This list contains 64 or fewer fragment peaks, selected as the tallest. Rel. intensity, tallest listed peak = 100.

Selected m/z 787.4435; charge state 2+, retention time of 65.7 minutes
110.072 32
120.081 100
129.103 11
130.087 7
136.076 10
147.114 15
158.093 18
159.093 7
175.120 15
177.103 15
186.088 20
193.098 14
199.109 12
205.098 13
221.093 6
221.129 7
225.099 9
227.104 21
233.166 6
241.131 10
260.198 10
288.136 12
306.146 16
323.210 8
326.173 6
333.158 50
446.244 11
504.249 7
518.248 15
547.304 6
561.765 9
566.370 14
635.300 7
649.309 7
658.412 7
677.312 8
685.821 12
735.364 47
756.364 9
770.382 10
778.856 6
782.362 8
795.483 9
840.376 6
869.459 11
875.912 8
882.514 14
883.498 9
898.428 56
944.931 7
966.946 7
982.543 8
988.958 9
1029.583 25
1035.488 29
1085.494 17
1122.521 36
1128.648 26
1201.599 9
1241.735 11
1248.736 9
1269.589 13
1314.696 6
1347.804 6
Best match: NAFIVFSHGDLIIK
Probability: 0.99
Runners-up: nothing close
Mods: none
Formula: C75H116N18O19
Calculated mass: 1572.8664 Da
Explained intensity: 39%
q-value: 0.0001
From protein: V-type proton ATPase subunit a, vacuolar isoform (VPH1, P32563)
Location: 234-247
Organism: Saccharomyces cerevisiae
What each peak is:
| m/z | ion |
|---|---|
| 120.081 | imm F |
| 333.158 | b(3) |
| 110.072 | imm H |
| 1128.648 | y(10) |
| 1029.583 | y(9) |
| 186.088 | b(2) |
| 158.093 | a(2) |
| 147.114 | y(1) |
| 882.514 | y(8) |
| 129.103 | y(1)-H2O |
| 446.244 | b(4) |
| 1241.735 | y(11) |
| 260.198 | y(2) |
| 1201.599 | b(11) |
| 795.483 | y(7) |
| 658.412 | y(6) |
| 130.087 | y(1)-NH3 |
| 1314.696 | b(12) |

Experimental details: Material from Saccharomyces cerevisiae was analysed. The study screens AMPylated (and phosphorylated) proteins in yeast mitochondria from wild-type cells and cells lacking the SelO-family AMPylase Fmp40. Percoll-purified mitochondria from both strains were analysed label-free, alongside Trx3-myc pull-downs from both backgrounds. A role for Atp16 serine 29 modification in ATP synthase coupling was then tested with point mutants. The sample: material: mitochondria; method: Orbitrap Exploris 480, DDA positive mode. The proteins had been digested by trypsin.